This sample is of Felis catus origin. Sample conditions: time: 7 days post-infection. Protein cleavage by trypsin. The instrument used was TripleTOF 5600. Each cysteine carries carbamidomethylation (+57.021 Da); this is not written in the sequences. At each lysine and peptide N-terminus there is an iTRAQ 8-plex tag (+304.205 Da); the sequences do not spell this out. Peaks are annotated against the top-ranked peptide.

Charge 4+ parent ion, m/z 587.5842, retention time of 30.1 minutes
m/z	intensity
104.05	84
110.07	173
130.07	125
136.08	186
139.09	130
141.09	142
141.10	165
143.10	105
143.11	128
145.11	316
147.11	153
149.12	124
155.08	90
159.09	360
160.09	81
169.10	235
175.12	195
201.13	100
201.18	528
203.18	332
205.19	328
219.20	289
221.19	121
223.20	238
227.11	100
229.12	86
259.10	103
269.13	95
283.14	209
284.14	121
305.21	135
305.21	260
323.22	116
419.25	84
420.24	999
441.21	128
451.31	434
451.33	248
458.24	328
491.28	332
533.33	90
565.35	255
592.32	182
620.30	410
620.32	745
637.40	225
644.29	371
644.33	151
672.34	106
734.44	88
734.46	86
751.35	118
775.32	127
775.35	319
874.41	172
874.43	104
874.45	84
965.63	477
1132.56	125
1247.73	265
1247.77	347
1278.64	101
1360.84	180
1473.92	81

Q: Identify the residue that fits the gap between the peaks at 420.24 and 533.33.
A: Spacing 113.09 -> leucine or isoleucine (L/I), residue mass 113.08.

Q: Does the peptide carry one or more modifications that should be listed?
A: Negative.

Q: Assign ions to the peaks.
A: imm(M) = 104.05, y1 = 175.12, tag ion = 305.21, b1 = 420.24, y4-NH3 = 441.21, y4 = 458.24, b2 = 533.33, y6 = 644.29, y7 = 775.35, y8 = 874.41, b3 = 965.63, b6 = 1247.77, b7 = 1360.84, b8 = 1473.92

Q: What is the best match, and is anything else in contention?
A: DLKPANILVMGEGPER
Estimated probability: 99%
Competing matches: none found

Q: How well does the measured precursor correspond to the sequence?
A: Calculated m/z: 587.5870; error: -4.8 ppm.

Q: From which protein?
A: Cyclin dependent kinase 19 (CDK19, A0ABI7VVW4), residues 203 to 218 (not unique: other genes encoding it, 1).

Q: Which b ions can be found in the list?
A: b1, b2, b3, b6, b7 and b8.

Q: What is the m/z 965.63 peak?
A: The identity of the m/z 965.63 peak is b3: the first 3 residues (DLK), charge 1+.